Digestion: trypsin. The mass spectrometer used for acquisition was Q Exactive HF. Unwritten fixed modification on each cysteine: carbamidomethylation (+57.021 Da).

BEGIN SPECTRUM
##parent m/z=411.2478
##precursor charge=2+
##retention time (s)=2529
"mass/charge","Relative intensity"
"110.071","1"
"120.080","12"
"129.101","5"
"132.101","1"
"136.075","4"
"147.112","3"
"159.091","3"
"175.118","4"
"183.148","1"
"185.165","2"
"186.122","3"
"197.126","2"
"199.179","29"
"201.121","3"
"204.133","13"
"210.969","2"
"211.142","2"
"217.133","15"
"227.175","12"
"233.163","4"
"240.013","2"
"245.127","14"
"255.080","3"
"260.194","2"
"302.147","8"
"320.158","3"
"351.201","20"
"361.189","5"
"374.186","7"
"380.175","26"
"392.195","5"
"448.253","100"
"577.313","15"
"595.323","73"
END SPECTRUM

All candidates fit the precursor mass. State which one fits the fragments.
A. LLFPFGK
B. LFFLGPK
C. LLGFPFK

Choice A (LLFPFGK). Matched ions (b and y): 6 for A, 1 for B and 3 for C.

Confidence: 99%
Annotated peaks:
- y1, 147.112
- y2, 204.133
- y3, 351.201
- y4, 448.253
- y5, 595.323
- b2, 227.175
- y1-H2O, 129.101
- y2-H2O, 186.122
- a2, 199.179
- internal FP-CO, 217.133
- internal FP, 245.127
- internal PFG, 302.147
- internal FPF, 392.195
- Imm-F, 120.080